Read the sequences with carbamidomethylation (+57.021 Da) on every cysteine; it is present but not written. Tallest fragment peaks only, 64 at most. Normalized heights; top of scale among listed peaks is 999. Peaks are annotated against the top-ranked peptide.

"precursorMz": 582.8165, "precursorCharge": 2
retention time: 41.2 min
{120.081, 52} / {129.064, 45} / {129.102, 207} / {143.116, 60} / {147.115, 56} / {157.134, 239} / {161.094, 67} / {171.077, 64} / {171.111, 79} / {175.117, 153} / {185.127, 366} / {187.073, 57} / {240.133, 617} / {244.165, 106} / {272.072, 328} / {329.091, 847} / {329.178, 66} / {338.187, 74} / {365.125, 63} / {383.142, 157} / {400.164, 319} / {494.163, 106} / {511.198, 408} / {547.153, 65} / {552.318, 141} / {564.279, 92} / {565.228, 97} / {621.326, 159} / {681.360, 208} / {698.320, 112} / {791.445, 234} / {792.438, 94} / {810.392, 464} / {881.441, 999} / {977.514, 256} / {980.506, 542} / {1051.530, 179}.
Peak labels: y1 +R (175.117), y2 +Y (338.187), y4 +TL (552.318), y5 +E (681.360), y6 +E (810.392), y7 +A (881.441), y8 +V (980.506), y9 +A (1051.530), b2 +LA (185.127), a2 (157.134), AV-CO internal (143.116), AV internal (171.111)
Interpretation: LAVAEETLYR (very high)
Elemental formula: C52H85N13O17 | Monoisotopic mass: 1163.6186 Da | Error: -0.2 ppm | Share of listed intensity explained: 43% | Cleavages seen: 8 of 9 | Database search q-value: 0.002 | Neutral mass: 1163.618 Da

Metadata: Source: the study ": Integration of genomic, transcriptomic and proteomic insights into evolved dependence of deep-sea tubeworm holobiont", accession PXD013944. Sample details: organism: Paraescarpia echinospica with endosymbiont; material: trophosome; setting: deep-sea cold seep. The proteins were cleaved with trypsin. Instrument | LTQ Orbitrap.